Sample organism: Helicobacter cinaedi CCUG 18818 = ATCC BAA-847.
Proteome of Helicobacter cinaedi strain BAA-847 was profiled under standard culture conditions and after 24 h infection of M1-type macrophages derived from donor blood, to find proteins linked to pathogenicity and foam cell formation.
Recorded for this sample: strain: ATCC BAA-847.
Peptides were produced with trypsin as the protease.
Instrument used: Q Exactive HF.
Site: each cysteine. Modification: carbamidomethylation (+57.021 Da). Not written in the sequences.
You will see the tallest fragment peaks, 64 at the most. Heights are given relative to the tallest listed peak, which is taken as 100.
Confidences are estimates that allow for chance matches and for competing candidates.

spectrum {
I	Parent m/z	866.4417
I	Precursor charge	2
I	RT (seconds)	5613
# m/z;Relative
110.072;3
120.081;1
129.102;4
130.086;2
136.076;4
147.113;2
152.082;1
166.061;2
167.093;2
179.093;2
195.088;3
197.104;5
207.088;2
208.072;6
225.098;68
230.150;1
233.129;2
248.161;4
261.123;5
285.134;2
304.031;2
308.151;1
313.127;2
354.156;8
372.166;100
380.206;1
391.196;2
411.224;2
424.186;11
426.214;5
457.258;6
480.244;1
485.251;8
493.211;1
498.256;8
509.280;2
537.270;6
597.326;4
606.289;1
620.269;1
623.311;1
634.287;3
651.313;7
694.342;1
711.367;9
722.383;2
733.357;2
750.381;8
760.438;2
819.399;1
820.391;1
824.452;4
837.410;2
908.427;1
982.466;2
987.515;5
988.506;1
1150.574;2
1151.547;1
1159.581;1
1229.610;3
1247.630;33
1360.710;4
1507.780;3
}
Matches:
1. SHFIPYYINVSYTK - 99%
Modifications: none | Elemental formula: C84H118N18O22 | Mass error: +1.2 ppm | Backbone bonds with an ion: 12 of 13 | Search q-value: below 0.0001 | Observed mass: 1730.869 Da | Order taken from the database: S1-H2
Annotated peaks: imm H at 110.072, imm F at 120.081, y1-H2O+ at 129.102, y1-NH3+ at 130.086, imm Y at 136.076, y1+ at 147.113, a2+ at 197.104, b2-H2O+ at 207.088, b2+ at 225.098, y2-H2O+ at 230.150, int(PY-CO) at 233.129, y2+ at 248.161, int(PY) at 261.123, int(HF) at 285.134, b3-H2O+ at 354.156, b3+ at 372.166, int(YIN) at 391.196, y3+ at 411.224, int(PYY) at 424.186, a4+ at 457.258, y4-H2O+ at 480.244, b4+ at 485.251, y4+ at 498.256, int(IPYY) at 537.270, y5+ at 597.326, int(PYYIN) at 651.313, y6-NH3+ at 694.342, y6+ at 711.367, int(PYYINV) at 750.381, y7+ at 824.452, b7+ at 908.427, y8+ at 987.515, y9+ at 1150.574, y10-H2O+ at 1229.610, y10+ at 1247.630, y11+ at 1360.710, y12+ at 1507.780